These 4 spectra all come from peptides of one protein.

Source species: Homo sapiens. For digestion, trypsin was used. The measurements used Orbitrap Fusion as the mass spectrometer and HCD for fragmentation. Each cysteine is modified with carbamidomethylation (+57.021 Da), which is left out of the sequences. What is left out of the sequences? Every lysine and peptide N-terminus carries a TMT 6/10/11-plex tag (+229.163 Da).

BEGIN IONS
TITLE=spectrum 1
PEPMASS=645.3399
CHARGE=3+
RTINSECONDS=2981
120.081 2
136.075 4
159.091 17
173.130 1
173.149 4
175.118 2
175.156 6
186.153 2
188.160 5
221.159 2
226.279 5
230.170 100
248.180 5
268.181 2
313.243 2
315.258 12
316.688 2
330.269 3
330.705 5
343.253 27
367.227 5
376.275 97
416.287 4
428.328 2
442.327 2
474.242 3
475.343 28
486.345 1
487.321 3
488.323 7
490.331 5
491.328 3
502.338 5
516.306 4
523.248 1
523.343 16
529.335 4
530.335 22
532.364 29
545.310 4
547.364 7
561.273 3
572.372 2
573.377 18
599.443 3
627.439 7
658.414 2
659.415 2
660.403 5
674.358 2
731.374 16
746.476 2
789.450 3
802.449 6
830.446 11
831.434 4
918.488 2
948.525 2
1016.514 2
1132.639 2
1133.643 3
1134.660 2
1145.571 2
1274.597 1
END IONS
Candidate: EDSLGVWEEHFK (0.99)
Peak annotations: 376.275 (y1); 523.343 (y2); 660.403 (y3); 330.705 (y3++); 789.450 (y4); 918.488 (y5); 474.242 (b2); 561.273 (b3); 674.358 (b4); 731.374 (b5); 830.446 (b6); 1016.514 (b7); 1145.571 (b8); 1274.597 (b9); 802.449 (a6); 120.081 (F immonium); 159.091 (W immonium); 230.170 (intact tag)

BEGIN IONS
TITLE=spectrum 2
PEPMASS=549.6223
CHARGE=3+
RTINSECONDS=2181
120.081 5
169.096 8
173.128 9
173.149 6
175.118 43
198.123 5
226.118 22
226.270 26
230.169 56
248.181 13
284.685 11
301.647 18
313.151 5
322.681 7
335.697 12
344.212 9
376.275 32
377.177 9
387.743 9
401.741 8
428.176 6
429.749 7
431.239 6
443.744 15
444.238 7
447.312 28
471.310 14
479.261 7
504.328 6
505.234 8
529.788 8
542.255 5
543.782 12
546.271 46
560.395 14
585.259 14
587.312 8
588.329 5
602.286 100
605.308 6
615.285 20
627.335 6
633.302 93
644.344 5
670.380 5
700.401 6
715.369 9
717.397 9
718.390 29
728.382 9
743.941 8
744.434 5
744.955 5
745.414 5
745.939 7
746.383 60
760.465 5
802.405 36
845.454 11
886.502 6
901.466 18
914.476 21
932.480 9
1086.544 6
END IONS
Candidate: NSDSIVSLPQSDR (0.99)
Peak annotations: 175.118 (y1); 377.177 (y3); 505.234 (y4); 602.286 (y5); 301.647 (y5++); 715.369 (y6); 802.405 (y7); 901.466 (y8); 344.212 (b1); 431.239 (b2); 546.271 (b3); 633.302 (b4); 746.383 (b5); 845.454 (b6); 932.480 (b7); 585.259 (y5-NH3); 615.285 (b4-H2O); 728.382 (b5-H2O); 914.476 (b7-H2O); 605.308 (a4); 718.390 (a5); 198.123 (internal-PQ-CO); 226.118 (internal-PQ); 313.151 (internal-PQS); 428.176 (internal-PQSD); 230.169 (intact tag)

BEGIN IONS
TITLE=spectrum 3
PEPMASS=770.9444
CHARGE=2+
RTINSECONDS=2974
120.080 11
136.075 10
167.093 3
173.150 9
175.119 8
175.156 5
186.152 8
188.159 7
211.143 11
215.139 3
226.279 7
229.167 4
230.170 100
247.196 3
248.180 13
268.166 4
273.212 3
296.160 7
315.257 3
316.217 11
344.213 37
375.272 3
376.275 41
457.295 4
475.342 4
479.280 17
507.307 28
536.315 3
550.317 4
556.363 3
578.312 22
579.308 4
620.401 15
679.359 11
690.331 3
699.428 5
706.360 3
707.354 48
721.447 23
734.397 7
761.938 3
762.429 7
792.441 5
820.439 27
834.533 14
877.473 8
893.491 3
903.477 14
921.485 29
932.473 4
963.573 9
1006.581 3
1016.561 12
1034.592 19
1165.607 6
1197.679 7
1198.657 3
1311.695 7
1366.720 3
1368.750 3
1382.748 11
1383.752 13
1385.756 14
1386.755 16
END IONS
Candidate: NYAELTIMK (0.99)
Peak annotations: 376.275 (y1); 620.401 (y3); 721.447 (y4); 834.533 (y5); 963.573 (y6); 1197.679 (y8); 344.213 (b1); 578.312 (b3); 707.354 (b4); 820.439 (b5); 921.485 (b6); 1165.607 (b8); 690.331 (b4-NH3); 903.477 (b6-H2O); 1016.561 (b7-H2O); 316.217 (a1); 479.280 (a2); 550.317 (a3); 679.359 (a4); 792.441 (a5); 893.491 (a6); 761.938 (precursor-H2O++); 762.429 (precursor-NH3++); 215.139 (internal-LT); 136.075 (Y immonium); 230.170 (intact tag)

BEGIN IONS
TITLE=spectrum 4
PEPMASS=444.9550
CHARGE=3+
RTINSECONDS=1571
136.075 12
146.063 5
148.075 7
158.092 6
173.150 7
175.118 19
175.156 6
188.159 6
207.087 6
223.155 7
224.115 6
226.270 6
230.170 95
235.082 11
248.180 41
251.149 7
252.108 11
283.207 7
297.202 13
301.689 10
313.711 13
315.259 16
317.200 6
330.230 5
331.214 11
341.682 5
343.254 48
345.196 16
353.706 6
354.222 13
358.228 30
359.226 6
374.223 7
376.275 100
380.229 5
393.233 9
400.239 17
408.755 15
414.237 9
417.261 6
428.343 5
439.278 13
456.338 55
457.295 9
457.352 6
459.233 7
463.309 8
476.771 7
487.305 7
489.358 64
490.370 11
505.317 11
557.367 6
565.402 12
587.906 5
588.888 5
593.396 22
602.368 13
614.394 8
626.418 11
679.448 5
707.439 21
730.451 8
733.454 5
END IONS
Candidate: LLHNHLK (0.99)
Peak annotations: 376.275 (y1); 489.358 (y2); 626.418 (y3); 313.711 (y3++); 343.254 (b1); 456.338 (b2); 593.396 (b3); 297.202 (b3++); 707.439 (b4); 354.222 (b4++); 414.237 (b5-NH3++); 315.259 (a1); 428.343 (a2); 565.402 (a3); 679.448 (a4); 439.278 (precursor-NH3+++); 223.155 (internal-LH-CO); 224.115 (internal-HN-CO); 251.149 (internal-LH); 252.108 (internal-HN); 230.170 (intact tag)

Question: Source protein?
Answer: CLIP-associating protein 1 (CLASP1, Q7Z460).